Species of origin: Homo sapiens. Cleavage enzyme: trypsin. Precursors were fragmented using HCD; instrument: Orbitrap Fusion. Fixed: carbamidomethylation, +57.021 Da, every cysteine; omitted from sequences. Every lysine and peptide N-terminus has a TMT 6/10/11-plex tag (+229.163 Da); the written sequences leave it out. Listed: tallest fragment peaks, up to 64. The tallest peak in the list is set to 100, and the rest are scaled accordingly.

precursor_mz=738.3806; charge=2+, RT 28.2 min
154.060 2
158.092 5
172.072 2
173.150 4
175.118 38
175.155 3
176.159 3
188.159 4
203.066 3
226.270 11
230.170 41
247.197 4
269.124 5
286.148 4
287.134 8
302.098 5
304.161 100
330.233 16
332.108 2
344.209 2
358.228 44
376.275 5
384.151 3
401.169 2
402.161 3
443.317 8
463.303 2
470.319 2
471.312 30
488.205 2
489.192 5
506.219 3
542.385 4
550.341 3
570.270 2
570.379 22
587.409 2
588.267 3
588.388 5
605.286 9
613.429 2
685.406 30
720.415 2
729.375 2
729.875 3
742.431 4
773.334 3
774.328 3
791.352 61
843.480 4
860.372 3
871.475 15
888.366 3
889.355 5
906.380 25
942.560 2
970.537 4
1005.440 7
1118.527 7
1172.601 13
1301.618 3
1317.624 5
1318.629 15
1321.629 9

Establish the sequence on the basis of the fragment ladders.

For precursor m/z 738.3806 and charge 2+: neutral mass 1474.747 Da.

y ions, from the C-terminus, starting at water plus a proton (19.018):
y1 175.118: +156.100 = R
y2 304.161: +129.043 = E
y4 506.219: +202.058 = a gap (could be A + M, or D + S, in either order)
y5 605.286: +99.067 = V
y(n) 791.352: +186.066 = a gap (could be W, or A + D, or E + G, in either order)
y(n) 906.380: +115.028 = a gap consistent with D
y(n) 1005.440: +99.060 = V
y(n) 1118.527: +113.087 = L/I
How far from the last y ion to MH+? 357.23 = Q with the terminal +229.16

From the N-terminus, the b series, with one proton (1.007) as its origin:
b1 358.228: +357.221 = Q with the terminal +229.16
b2 471.312: +113.084 = L/I
b3 570.379: +99.067 = V
b4 685.406: +115.027 = a gap consistent with D
b5 742.431: +57.025 = G
b6 871.475: +129.044 = E
b7 970.537: +99.062 = V
b9 1172.601: +202.064 = a gap (could be A + M, or D + S, in either order)
The last b ion falls 285.14 short of MH+ minus water, which corresponds to a gap (could be E + R, or V + W, in either order)

What the steps support is QLV{115.027}GEV{202.064}ER; they leave the rest open. Each L may be isoleucine.

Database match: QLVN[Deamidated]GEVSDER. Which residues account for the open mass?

Gap 115.027 -> N[Deamidated] (115.027)
Gap 202.064 -> SD (202.059)
Its calculated mass is 1474.747 Da, and the precursor gives 1474.747.

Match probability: 99%
What each peak is: 158.092 (y_1-NH3) | 175.118 (y_1) | 203.066 (SD internal) | 230.170 (intact tag) | 286.148 (y_2-H2O) | 287.134 (y_2-NH3) | 302.098 (N[Deamidated]GE internal) | 304.161 (y_2) | 330.233 (a_1) | 332.108 (SDE internal) | 358.228 (b_1) | 401.169 (VN[Deamidated]GE internal) | 402.161 (y_3-NH3) | 443.317 (a_2) | 471.312 (b_2) | 488.205 (y_4-H2O) | 489.192 (y_4-NH3) | 506.219 (y_4) | 542.385 (a_3) | 570.379 (b_3) | 605.286 (y_5) | 685.406 (b_4) | 729.375 (prec-H2O++) | 729.875 (prec-H2O++ M+1) | 742.431 (b_5) | 773.334 (y_7-H2O) | 774.328 (y_7-NH3) | 791.352 (y_7) | 843.480 (a_6) | 871.475 (b_6) | 888.366 (y_8-H2O) | 889.355 (y_8-NH3) | 906.380 (y_8) | 970.537 (b_7) | 1005.440 (y_9) | 1118.527 (y_10) | 1172.601 (b_9)